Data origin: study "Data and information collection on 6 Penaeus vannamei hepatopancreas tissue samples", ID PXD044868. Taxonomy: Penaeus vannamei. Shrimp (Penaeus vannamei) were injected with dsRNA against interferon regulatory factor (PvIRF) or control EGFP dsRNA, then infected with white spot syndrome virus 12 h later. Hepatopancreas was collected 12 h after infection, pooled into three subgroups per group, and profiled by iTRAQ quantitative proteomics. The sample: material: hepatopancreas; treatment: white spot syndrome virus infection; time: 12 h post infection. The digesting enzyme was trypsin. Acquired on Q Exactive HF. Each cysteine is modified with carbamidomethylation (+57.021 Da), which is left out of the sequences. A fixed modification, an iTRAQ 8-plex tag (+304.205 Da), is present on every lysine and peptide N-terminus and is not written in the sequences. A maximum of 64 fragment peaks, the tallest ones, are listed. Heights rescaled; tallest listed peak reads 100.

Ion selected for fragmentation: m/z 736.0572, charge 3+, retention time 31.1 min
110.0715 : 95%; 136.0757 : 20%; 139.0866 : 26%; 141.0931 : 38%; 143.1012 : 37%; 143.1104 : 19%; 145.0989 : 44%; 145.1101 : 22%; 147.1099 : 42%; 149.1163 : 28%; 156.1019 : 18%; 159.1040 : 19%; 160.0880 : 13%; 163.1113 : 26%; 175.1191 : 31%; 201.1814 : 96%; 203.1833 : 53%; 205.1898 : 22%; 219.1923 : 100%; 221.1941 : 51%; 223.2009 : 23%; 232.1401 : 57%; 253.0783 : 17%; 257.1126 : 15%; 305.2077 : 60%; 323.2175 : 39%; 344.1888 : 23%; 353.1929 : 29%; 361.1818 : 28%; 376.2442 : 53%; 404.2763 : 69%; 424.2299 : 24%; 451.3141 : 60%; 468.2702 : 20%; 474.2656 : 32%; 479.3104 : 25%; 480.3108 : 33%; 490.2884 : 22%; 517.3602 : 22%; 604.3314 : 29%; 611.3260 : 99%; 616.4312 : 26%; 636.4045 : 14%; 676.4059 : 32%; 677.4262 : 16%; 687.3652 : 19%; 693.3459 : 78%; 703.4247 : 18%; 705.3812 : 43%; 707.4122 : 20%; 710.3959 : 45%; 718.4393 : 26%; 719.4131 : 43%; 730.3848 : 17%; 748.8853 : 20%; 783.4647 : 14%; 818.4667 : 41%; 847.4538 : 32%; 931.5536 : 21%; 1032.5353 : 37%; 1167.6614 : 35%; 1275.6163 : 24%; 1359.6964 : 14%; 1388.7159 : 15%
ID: ANNTLLNEGQHVHLEGR - almost certain
Modified residues: only the fixed ones
Mass error: -2.7 ppm
Matched intensity: 36%
Bonds covered: 14 of 16
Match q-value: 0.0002
Protein: I-connectin (C7M84_016129, A0A3R7NSY1)
Protein's organism: Penaeus vannamei
Observed mass: 2205.150 Da
What each peak is: immonium H 110.0715, y1 175.1191, y2 232.1401, y3 361.1818, b1 376.2442, y7++ 424.2299, y4 474.2656, b2 490.2884, b3 604.3314, y5 611.3260, b4-H2O 687.3652, b4 705.3812, y6 710.3959, p-NH3+++ 730.3848, b11++ 748.8853, b5 818.4667, y7 847.4538, b6 931.5536, y9 1032.5353, y11 1275.6163, b10 1359.6964, y12 1388.7159